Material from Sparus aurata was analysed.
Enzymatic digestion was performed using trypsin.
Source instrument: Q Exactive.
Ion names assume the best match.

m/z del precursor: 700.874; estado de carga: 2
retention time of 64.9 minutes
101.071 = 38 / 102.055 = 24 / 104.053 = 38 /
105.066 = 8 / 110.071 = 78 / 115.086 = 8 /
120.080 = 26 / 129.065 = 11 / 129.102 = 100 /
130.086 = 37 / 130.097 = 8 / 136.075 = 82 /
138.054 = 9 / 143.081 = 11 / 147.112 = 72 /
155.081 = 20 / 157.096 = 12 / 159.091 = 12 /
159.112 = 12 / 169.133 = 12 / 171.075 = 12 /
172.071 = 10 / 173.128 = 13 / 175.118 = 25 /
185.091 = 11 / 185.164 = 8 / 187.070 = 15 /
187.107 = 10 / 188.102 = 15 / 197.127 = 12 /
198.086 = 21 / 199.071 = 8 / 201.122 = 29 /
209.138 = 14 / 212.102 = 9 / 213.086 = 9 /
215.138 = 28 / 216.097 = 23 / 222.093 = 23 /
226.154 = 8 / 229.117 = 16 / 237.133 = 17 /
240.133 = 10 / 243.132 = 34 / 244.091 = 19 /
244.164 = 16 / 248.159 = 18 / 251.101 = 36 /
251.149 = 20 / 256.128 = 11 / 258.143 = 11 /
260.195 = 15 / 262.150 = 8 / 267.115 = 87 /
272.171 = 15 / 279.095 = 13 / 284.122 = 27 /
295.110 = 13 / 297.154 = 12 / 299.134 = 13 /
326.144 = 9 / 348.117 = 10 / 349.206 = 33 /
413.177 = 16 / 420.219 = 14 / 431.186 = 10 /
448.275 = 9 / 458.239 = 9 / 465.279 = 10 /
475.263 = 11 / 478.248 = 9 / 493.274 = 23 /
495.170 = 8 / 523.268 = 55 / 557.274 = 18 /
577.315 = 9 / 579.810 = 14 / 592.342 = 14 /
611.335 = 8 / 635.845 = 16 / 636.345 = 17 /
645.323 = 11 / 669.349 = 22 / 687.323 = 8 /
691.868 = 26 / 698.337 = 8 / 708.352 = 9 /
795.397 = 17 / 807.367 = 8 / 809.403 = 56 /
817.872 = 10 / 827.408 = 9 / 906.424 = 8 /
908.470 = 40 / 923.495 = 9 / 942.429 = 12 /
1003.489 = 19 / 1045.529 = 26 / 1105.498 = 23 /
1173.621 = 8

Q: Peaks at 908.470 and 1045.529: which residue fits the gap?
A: The residue matching the gap of 137.059 is histidine (H), residue mass 137.059.

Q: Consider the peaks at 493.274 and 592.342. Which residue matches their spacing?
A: Gap 99.068: valine (V), residue mass 99.068.

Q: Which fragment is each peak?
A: 147.112 y1 +K, 248.159 y2 +T, 349.206 y3 +T, 478.248 y4 +E, 577.315 y5 +V, 708.352 y6 +M, 809.403 y7 +T, 908.470 y8 +V, 1045.529 y9 +H, 523.268 y9^2+, 579.810 y10^2+ +I, 636.345 y11^2+ +L, 243.132 b2 +EL, 493.274 b4 +IH, 592.342 b5 +V, 923.495 b8 +TMV, 129.102 y1-18, 130.086 y1-17, 475.263 b4-18, 102.055 a1, 215.138 a2, 465.279 a4, 691.868 precursor-18^2+, 104.053 M immonium, 110.071 H immonium

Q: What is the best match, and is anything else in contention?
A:
- ELIHVTMVETTK | 99%

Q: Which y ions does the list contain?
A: y1, y2, y3, y4, y5, y6, y7, y8, y9, y10 and y11.

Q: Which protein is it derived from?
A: Plectin b (LOC115567390, A0A671WSJ2), residues 2657 to 2668.